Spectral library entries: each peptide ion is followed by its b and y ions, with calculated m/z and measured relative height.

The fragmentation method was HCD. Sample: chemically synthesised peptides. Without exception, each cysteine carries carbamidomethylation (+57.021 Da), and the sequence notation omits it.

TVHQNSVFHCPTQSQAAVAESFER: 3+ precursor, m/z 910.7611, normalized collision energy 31
175.119 28 y1
201.123 8 b2
226.119 4 y3^2+
304.162 4 y2
338.182 78 b3
451.230 7 y3
454.727 2 y8^2+
466.241 21 b4
525.759 23 b9^2+
538.262 47 y4
580.284 12 b5
605.775 29 b10^2+
654.301 4 b11^2+
661.820 3 y12^2+
667.316 40 b6
704.825 12 b12^2+
738.342 82 y6
760.871 17 y14^2+
766.384 19 b7
768.854 13 b13^2+
812.370 18 b14^2+
837.410 56 y7
840.886 19 y15^2+
876.400 14 b15^2+
908.447 79 y8
911.918 17 b16^2+
913.453 38 b8
947.437 15 b17^2+
979.484 92 y9
982.950 13 y17^2+
996.971 5 b18^2+
1032.489 7 b19^2+
1050.512 22 b9
1076.000 8 y19^2+
1107.543 39 y10
1133.021 15 y20^2+
1194.575 80 y11
1197.051 13 y21^2+
1210.542 18 b10
1265.580 19 y22^2+
1322.634 26 y12
1408.643 3 b12
1423.681 13 y13
1520.734 100 y14
1680.765 23 y15

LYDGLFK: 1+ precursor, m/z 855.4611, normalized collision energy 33
147.113 17 y1
277.155 9 b2
294.181 64 y2
407.265 15 y3
449.203 9 b4
464.287 52 y4
562.287 13 b5
579.314 100 y5
709.356 2 b6
742.377 28 y6

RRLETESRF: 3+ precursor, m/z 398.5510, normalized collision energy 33
157.108 35 b2^2+
166.086 28 y1
213.650 3 b3^2+
278.172 42 b4^2+
313.210 4 b2
322.187 6 y2
328.696 12 b5^2+
393.217 75 b6^2+
409.219 100 y3
426.294 2 b3
436.733 31 b7^2+
519.272 7 y8^2+
538.262 48 y4
639.310 62 y5
768.352 18 y6
872.458 2 b7
881.436 12 y7

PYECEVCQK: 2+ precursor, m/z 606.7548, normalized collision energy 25
147.113 9 y1
261.123 48 b2
275.171 7 y2
390.166 27 b3
412.175 1 y6^2+
435.202 25 y3
476.697 1 y7^2+
534.270 16 y4
550.197 8 b4
558.228 14 y8^2+
663.313 12 y5
679.239 13 b5
778.308 16 b6
823.344 44 y6
938.338 6 b7
952.386 100 y7
1066.397 5 b8
1115.450 45 y8

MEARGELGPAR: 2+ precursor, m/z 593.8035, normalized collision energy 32
175.119 25 y1
261.090 9 b2
332.127 2 b3
343.209 2 y3
400.230 7 y4
422.703 1 b8^2+
428.243 2 y8^2+
463.762 100 y9^2+
488.229 4 b4
506.748 1 b10^2+
513.314 15 y5
642.357 1 y6
674.293 10 b6
699.378 15 y7
787.377 5 b7
844.398 14 b8
1012.488 9 b10

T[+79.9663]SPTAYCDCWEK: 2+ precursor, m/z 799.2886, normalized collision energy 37
147.113 62 y1
276.155 27 y2
462.235 36 y3
622.265 58 y4
737.292 31 y5
897.323 68 y6
1060.386 86 y7
1131.423 70 y8
1232.471 100 y9
1329.524 17 y10

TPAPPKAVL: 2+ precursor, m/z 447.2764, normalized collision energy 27
132.102 13 y1
199.108 33 b2
231.170 6 y2
270.145 26 b3
312.708 28 y6^2+
332.195 2 b7^2+
348.226 4 y7^2+
367.198 3 b4
381.729 7 b8^2+
396.753 39 y8^2+
430.302 1 y4
527.355 20 y5
592.345 4 b6
624.408 100 y6
663.382 10 b7
695.445 31 y7
762.451 12 b8
792.498 3 y8